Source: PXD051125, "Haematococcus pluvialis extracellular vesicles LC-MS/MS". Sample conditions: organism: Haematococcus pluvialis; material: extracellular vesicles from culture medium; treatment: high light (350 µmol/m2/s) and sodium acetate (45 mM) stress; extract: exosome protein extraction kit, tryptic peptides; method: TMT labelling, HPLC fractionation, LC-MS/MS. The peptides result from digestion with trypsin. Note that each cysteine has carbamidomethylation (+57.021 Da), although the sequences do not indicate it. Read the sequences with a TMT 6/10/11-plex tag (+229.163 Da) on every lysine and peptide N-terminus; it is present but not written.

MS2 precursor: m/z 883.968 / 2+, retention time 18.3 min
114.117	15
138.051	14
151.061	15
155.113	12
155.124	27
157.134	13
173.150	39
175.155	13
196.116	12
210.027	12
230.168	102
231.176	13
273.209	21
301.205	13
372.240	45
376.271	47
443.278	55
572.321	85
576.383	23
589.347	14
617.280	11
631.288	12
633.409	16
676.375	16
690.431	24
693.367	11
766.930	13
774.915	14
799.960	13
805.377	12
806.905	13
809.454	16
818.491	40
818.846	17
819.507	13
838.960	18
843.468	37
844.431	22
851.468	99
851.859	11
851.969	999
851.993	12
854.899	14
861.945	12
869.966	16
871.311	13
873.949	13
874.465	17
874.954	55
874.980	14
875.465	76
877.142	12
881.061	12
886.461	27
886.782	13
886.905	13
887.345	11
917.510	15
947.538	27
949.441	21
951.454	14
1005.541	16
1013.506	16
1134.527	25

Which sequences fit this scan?
AAAETM(+15.99)EQGGSLK [99%]

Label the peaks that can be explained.
376.271 [y(1)]; 576.383 [y(3)]; 633.409 [y(4)]; 690.431 [y(5)]; 818.491 [y(6)]; 947.538 [y(7)]; 301.205 [b(1)]; 372.240 [b(2)]; 443.278 [b(3)]; 572.321 [b(4)]; 949.441 [b(7)]; 1134.527 [b(9)]; 1013.506 [b(8)-CH4SO]; 273.209 [a(1)]; 851.969 [precursor-CH4SO++]; 874.954 [precursor-H2O++]; 875.465 [precursor-NH3++]; 230.168 [intact tag]